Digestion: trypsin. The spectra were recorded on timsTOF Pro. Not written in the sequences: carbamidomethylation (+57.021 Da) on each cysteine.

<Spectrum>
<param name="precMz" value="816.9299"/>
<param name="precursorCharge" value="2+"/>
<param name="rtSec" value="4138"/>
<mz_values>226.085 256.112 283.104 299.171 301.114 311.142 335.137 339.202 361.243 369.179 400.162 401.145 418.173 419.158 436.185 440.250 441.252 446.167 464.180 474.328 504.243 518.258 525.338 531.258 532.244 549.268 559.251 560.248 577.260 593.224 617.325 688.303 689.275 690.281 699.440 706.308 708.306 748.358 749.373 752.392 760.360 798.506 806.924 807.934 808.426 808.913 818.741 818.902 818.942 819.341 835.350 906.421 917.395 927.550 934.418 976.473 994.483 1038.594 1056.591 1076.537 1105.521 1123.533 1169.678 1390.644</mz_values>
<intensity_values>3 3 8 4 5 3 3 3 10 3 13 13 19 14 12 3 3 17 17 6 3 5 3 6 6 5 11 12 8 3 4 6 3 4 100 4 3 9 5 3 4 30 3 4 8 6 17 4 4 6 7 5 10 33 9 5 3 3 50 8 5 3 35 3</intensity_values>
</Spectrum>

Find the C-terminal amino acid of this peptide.
K = lysine.

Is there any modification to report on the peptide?
No, none.

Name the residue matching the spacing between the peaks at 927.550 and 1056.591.
That is a gap of 129.041, so it matches glutamate (E) (residue mass 129.043).

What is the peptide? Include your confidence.
1) ENGYLEEVPQLTIK (near certain, 99%)

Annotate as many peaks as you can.
- 226.085: b2-H2O
- 283.104: b3-H2O
- 301.114: b3
- 335.137: internal NGY
- 339.202: internal PQL
- 361.243: y3
- 436.185: a4
- 440.250: internal PQLT
- 446.167: b4-H2O
- 464.180: b4
- 474.328: y4
- 549.268: a5
- 559.251: b5-H2O
- 577.260: b5
- 688.303: b6-H2O
- 689.275: b6-NH3
- 699.440: y6
- 706.308: b6
- 798.506: y7
- 807.934: prec-H2O^2
- 835.350: b7
- 906.421: a8
- 917.395: b8-NH3
- 927.550: y8
- 934.418: b8
- 1038.594: y9-H2O
- 1056.591: y9
- 1169.678: y10
Likely co-fragmented peptide: LQGEVEDLMVDVER [z=2] - b3 299.171, y4 518.258, y5 617.325, y8 976.473, y9 1105.521, y12 1390.644